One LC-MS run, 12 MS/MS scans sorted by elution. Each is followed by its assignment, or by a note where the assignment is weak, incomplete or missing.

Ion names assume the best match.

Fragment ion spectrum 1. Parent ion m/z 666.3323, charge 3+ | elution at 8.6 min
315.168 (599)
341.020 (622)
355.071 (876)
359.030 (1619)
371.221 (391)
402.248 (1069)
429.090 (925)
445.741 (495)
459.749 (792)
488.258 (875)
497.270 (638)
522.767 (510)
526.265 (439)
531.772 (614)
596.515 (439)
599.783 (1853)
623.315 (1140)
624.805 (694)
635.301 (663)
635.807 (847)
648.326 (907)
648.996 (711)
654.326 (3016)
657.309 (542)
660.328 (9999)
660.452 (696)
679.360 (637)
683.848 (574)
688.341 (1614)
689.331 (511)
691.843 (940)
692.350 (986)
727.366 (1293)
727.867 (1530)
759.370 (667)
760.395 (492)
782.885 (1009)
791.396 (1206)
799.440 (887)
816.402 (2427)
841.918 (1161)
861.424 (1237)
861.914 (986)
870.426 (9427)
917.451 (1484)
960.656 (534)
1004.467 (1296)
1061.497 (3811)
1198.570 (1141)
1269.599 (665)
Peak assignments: y3 +QVR at 402.248 | y6 +GND at 688.341 | y7 +A at 759.370 | y8 +G at 816.402 | y9 +T at 917.451 | y10 +S at 1004.467 | y11 +G at 1061.497 | y12 +H at 1198.570 | y12++ at 599.783 | y13 +A at 1269.599 | y13++ at 635.301 | y14++ +L at 691.843 | y15++ +A at 727.366 | y16++ +Q at 791.396 | y17++ +T at 841.918 | y18++ +G at 870.426 | b3 +EKG at 315.168 | b8 at 799.440 | b15++ at 683.848 | y16-NH3++ at 782.885 | y18-H2O++ at 861.424 | y18-NH3++ at 861.914 | b5-H2O at 526.265 | b9-H2O++ at 459.749 | b10-H2O++ at 488.258 | b11-H2O++ at 531.772 | parent-H2O+++ at 660.328 | y13++ iso1 at 635.807 | y14++ iso1 at 692.350 | y15++ iso1 at 727.867
Peptide call: EKGTQALAHGSTGAGNDQVR
Confidence: near certain, 99%
Protein's organism: Myxococcus xanthus
Precursor neutral mass: 1995.975 Da

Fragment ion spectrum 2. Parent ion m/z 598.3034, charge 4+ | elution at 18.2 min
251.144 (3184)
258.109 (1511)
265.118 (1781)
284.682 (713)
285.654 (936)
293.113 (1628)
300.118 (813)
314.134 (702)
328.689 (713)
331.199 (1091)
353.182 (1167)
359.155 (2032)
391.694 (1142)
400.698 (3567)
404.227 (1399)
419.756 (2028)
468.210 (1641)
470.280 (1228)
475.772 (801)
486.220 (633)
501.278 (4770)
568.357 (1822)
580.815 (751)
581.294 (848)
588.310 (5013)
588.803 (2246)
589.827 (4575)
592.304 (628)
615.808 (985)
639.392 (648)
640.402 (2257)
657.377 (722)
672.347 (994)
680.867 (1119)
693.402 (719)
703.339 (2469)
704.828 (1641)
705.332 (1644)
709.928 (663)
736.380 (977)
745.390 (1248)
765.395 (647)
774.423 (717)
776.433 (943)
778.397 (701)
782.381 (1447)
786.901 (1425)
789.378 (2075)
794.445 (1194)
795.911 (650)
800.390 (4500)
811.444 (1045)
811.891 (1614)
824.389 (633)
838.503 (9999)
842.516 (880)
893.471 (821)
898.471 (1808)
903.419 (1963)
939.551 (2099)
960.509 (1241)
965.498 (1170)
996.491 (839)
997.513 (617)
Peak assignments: y3 +TQR at 404.227 | y4 +P at 501.278 | y4++ at 251.144 | y5 +S at 588.310 | y6 +D at 703.339 | y7 +P at 800.390 | y7++ at 400.698 | b4 at 486.220 | b10++ at 581.294 | b13++ +SLQ at 745.390 | b14++ +T at 795.911 | y5-H2O++ at 285.654 | y7-H2O at 782.381 | y7-H2O++ at 391.694 | b3-H2O at 353.182 | b4-H2O at 468.210 | b11-H2O++ at 615.808 | b12-H2O++ at 672.347 | b13-H2O++ at 736.380 | b14-H2O++ at 786.901 | internal-PDS at 300.118 | internal-TPD at 314.134
Peptide call: ELQDLEAKHPSLQTPDSPTQR
Confidence: very likely, 90%
Protein's organism: Myxococcus xanthus
Precursor neutral mass: 2389.184 Da

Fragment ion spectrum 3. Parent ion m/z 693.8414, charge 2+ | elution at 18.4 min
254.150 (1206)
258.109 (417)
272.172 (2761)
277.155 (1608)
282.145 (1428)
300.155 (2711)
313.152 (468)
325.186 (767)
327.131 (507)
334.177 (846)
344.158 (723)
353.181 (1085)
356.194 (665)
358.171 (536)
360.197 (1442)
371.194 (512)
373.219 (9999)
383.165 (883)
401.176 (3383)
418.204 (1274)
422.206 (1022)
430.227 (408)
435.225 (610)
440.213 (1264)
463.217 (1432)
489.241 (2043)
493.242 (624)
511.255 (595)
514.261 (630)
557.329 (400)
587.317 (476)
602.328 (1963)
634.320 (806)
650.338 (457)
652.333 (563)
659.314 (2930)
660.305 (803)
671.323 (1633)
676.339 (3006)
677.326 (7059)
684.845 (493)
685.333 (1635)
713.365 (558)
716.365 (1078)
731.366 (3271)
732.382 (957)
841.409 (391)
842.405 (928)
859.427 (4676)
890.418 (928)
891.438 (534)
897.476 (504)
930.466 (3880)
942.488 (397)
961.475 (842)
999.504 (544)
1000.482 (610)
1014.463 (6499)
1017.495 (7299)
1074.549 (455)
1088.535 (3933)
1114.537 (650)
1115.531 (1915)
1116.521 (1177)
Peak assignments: y3 +PTR at 373.219 | y5 +VD at 587.317 | y6 +E at 716.365 | y9 +VWD at 1116.521 | b5 at 671.323 | b8 +EVD at 1014.463 | y3-NH3 at 356.194 | parent-H2O++ at 684.845 | parent-NH3++ at 685.333
Peptide call: NRVWDEVDPTR
Confidence: very likely, 90%
Protein's organism: Myxococcus xanthus
Precursor neutral mass: 1385.668 Da

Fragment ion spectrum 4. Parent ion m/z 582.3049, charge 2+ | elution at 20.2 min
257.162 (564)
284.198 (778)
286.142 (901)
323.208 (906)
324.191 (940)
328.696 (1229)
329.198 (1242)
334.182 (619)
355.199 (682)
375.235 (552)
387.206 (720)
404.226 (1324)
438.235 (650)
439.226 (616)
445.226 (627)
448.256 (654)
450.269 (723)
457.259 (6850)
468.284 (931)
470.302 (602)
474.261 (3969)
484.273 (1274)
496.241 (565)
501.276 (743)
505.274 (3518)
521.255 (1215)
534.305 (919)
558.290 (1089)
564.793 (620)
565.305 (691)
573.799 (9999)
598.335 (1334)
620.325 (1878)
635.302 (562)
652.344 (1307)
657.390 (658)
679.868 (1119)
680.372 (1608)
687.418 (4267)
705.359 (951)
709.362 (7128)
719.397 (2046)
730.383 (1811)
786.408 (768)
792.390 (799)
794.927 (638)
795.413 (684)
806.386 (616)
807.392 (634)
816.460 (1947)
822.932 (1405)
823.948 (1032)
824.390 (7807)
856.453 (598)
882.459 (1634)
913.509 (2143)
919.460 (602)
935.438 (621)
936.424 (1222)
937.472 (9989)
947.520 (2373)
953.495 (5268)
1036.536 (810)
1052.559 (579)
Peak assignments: y3 +SLR at 375.235 | y7 at 687.418 | y8 +E at 816.460 | y9 +P at 913.509 | y9++ at 457.259 | y9-H2O++ at 448.256 | parent-NH3++ at 573.799
Peptide call: YSPEGGVVSLR
Confidence: very likely, 90%
Protein's organism: Myxococcus xanthus
Precursor neutral mass: 1162.595 Da

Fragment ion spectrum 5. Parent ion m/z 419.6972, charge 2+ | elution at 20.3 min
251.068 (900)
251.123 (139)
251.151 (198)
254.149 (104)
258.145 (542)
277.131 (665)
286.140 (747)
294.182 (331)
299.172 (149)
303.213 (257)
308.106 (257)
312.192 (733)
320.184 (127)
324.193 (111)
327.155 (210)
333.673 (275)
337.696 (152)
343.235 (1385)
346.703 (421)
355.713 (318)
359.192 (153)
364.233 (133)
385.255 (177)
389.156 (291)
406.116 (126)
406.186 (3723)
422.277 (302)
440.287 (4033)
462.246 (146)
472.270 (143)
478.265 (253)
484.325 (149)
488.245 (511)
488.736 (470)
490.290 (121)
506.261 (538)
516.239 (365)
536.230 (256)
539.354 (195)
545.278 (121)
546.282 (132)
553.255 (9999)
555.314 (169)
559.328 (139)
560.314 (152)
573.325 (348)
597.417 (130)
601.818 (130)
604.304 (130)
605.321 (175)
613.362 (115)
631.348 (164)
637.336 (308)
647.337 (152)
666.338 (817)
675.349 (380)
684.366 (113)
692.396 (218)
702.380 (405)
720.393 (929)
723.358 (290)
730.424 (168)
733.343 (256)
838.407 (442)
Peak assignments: y3 +C(cam)AR at 406.186 | y4 +F at 553.255 | y4++ at 277.131 | y5 +L at 666.338 | y5++ at 333.673 | y6 +G at 723.358 | b3 +DGL at 286.140 | y3-NH3 at 389.156 | y4-NH3 at 536.230 | a3 at 258.145 | internal-FC(cam) at 308.106
Peptide call: DGLFC(cam)AR
Confidence: very likely, 90%
Protein's organism: Myxococcus xanthus
Precursor neutral mass: 837.380 Da
Likely interfering peptide: TIKETFVPPVK/3 at m/z 420.25, with b3 at 343.235 | y4 at 440.287 | y5 at 539.354 | b5 at 573.325 | b6 at 720.393

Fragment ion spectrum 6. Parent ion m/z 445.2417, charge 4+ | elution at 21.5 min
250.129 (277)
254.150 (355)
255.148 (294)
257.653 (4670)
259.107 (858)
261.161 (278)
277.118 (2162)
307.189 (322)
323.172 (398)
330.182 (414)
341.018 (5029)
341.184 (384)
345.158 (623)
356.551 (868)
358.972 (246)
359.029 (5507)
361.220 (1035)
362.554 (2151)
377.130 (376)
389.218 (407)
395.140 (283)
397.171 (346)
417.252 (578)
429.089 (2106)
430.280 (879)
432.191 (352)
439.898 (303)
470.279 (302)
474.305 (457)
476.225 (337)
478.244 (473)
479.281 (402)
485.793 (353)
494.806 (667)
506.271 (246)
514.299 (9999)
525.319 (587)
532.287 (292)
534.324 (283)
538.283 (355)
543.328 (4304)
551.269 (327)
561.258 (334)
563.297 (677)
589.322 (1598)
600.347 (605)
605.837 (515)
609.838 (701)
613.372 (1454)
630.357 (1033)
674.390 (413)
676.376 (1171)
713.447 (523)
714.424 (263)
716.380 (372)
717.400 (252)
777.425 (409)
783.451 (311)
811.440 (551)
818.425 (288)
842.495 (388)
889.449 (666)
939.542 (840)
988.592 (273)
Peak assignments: y7++ at 430.280 | y8 +E at 988.592 | y8++ at 494.806 | y9++ +P at 543.328 | y9+++ at 362.554 | y10++ +N at 600.347 | y12++ +SF at 717.400 | b3 +ALC(cam) at 345.158 | b4 +S at 432.191 | y8-H2O++ at 485.793 | y9-H2O++ at 534.324
Peptide call: ALC(cam)SFNPEFRPALKK
Confidence: very likely, 90%
Protein's organism: Myxococcus xanthus
Precursor neutral mass: 1776.938 Da

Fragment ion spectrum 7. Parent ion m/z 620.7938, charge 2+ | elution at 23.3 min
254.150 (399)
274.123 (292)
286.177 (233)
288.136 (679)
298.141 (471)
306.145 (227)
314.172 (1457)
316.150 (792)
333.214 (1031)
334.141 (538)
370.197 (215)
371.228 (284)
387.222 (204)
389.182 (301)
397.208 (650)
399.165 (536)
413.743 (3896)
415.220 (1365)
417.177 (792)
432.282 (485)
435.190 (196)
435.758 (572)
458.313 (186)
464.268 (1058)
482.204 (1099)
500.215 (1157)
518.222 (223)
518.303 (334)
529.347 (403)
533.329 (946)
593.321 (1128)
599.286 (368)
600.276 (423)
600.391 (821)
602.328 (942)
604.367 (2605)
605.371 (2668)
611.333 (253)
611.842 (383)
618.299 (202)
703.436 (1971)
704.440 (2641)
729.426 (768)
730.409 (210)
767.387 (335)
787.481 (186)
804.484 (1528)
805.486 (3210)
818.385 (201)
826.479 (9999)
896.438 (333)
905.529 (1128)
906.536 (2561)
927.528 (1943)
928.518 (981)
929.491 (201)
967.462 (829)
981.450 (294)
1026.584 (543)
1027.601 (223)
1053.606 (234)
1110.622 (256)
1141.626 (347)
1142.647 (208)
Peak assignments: y6 at 767.387 | y7 +E at 896.438 | y8 +A at 967.462 | b2 +LC(cam) at 274.123
Peptide call: LC(cam)AEGYLQMR
Confidence: very likely, 90%
Protein's organism: Myxococcus xanthus
Precursor neutral mass: 1239.573 Da

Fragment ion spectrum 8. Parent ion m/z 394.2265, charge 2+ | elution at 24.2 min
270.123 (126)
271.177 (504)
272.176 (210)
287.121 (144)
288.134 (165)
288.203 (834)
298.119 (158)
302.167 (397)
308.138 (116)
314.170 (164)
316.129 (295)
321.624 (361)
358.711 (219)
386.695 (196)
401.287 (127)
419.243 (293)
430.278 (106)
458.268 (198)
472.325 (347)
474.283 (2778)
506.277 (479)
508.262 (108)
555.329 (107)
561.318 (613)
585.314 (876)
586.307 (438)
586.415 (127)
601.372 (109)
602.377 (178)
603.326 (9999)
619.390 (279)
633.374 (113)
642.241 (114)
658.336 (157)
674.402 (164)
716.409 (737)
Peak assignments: y2 +LR at 288.203 | y3 +I at 401.287 | y4 +A at 472.325 | y5 +F at 619.390 | b3 +(pyro)-QGF at 316.129 | y2-NH3 at 271.177 | b3-H2O at 298.119 | a3 at 288.134
Peptide call: (pyro)-QGFAILR
Confidence: very likely, 90%
Protein's organism: Myxococcus xanthus
Precursor neutral mass: 786.438 Da

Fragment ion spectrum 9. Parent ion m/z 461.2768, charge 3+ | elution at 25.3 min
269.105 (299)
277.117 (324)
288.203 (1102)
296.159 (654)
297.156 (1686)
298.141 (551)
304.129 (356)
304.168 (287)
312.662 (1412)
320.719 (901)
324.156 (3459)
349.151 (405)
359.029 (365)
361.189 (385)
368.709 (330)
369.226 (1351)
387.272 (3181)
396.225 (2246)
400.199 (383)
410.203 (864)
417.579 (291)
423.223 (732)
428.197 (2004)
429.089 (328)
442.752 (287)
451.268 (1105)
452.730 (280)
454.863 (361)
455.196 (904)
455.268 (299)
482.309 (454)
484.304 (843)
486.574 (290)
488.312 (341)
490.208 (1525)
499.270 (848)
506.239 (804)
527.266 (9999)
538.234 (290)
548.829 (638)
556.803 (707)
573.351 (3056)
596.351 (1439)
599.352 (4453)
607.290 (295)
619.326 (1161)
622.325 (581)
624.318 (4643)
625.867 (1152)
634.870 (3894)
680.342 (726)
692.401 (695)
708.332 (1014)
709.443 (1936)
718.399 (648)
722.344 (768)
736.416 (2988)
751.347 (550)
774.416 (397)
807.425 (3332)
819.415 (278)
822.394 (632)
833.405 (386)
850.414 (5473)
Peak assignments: y5++ at 320.719 | y8++ +VLD at 484.304 | y9++ +E at 548.829 | y10++ +T at 599.352 | y11++ +A at 634.870 | y6-H2O++ at 369.226 | y11-H2O++ at 625.867
Peptide call: IATEVLDRLPVR
Confidence: very likely, 90%
Protein's organism: Myxococcus xanthus
Precursor neutral mass: 1380.809 Da

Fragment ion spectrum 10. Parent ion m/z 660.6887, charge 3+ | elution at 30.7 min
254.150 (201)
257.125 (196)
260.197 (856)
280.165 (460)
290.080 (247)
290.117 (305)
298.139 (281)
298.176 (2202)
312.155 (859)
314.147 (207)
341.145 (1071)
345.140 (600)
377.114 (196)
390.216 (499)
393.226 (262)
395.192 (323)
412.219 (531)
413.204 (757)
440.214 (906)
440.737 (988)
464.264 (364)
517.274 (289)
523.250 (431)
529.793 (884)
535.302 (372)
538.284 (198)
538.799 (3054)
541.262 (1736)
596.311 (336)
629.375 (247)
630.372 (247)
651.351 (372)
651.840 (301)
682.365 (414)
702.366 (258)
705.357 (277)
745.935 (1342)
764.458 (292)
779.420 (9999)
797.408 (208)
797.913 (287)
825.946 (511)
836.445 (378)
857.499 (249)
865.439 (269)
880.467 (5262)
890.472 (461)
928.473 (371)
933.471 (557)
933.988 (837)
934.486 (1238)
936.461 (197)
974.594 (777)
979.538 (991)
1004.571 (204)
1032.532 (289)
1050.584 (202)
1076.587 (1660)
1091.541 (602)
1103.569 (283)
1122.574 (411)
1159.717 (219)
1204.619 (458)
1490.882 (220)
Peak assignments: y2 +IK at 260.197 | y4 +YD at 538.284 | y6 +IL at 764.458 | y8 +PI at 974.594 | y10 +GK at 1159.717 | y13 +PSF at 1490.882 | y13++ at 745.935 | y14++ +C(cam) at 825.946 | y15++ +E at 890.472 | y16++ +S at 933.988 | b3-H2O at 312.155 | y16++ iso1 at 934.486
Peptide call: LSEC(cam)PSFGKPIILYDIK
Confidence: very likely, 90%
Protein's organism: Myxococcus xanthus
Precursor neutral mass: 1979.044 Da
Likely interfering peptide: GADPVTPFAAAFR/2 at m/z 660.34, with b4 at 341.145 | y3 at 393.226 | b5 at 440.214 | y4 at 464.264 | y5 at 535.302 | b6 at 541.262 | y6 at 682.365 | y7 at 779.420 | y8 at 880.467 | y9 at 979.538 | y10 at 1076.587

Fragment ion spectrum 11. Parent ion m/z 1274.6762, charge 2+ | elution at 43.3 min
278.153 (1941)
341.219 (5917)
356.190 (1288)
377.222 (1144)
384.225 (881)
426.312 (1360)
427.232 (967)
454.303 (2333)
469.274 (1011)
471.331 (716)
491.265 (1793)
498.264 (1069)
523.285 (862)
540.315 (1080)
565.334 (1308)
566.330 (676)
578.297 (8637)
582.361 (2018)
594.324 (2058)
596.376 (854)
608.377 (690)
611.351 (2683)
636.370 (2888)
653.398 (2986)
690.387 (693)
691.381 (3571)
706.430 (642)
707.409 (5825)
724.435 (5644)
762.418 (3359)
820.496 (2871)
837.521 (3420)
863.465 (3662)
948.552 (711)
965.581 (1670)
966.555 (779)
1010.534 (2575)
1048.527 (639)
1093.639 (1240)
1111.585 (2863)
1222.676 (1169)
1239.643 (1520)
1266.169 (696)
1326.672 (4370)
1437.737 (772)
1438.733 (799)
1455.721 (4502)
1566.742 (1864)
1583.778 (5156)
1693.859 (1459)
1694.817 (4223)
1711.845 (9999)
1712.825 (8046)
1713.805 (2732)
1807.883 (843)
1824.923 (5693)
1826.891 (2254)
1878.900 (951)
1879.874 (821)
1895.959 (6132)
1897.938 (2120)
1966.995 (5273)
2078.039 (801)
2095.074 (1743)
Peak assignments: y2 +MK at 278.153 | y3 +V at 377.222 | y4 +N at 491.265 | y5 +S at 578.297 | y6 +I at 691.381 | y7 +A at 762.418 | y8 +T at 863.465 | y9 +F at 1010.534 | y10 +T at 1111.585 | y11 +Q at 1239.643 | y12 +S at 1326.672 | y13 +E at 1455.721 | y14 +Q at 1583.778 | y15 +Q at 1711.845 | y16 +I at 1824.923 | y17 +A at 1895.959 | y18 +A at 1966.995 | b3 +LLN at 341.219 | b4 +L at 454.303 | b5 +Q at 582.361 | b6 +A at 653.398 | b7 +A at 724.435 | b8 +I at 837.521 | b9 +Q at 965.581 | b10 +Q at 1093.639 | b11 +E at 1222.676 | y14-NH3 at 1566.742 | y15-NH3 at 1694.817 | y16-NH3 at 1807.883 | y19-NH3 at 2078.039 | b5-NH3 at 565.334 | b6-NH3 at 636.370 | b7-H2O at 706.430 | b7-NH3 at 707.409 | b8-NH3 at 820.496 | b9-NH3 at 948.552 | parent-NH3++ at 1266.169 | internal-LQAA at 384.225 | internal-NLQA at 427.232 | internal-LNLQ at 469.274
Peptide call: LLNLQAAIQQESQTFTAISNVMK
Confidence: near certain, 99%
Protein's organism: Myxococcus xanthus
Precursor neutral mass: 2547.338 Da

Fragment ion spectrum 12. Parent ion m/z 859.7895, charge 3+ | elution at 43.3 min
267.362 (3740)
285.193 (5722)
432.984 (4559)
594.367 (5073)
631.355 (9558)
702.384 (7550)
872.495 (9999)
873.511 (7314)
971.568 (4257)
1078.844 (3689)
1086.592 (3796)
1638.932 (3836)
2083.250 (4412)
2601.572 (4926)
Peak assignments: y6 at 631.355 | y7 +A at 702.384 | y9 +GL at 872.495 | y10 +V at 971.568 | y11 +D at 1086.592 | b7 at 594.367
Peptide call: AAGLPALSVNWGPWADVGLAAVATNR
Confidence: toss-up, 60%
Precursor neutral mass: 2576.347 Da

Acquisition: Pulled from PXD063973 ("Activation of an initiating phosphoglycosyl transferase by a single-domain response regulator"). The biological source of the sample is Myxococcus xanthus DK 1622. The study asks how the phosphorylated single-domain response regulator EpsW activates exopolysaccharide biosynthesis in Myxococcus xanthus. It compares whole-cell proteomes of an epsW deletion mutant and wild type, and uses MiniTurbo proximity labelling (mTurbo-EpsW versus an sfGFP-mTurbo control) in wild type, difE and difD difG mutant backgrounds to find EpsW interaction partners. Sample details: strain: DK1622 background; material: cells. Enzyme: trypsin. Fragment spectra were generated by HCD and measured on Orbitrap Exploris 480.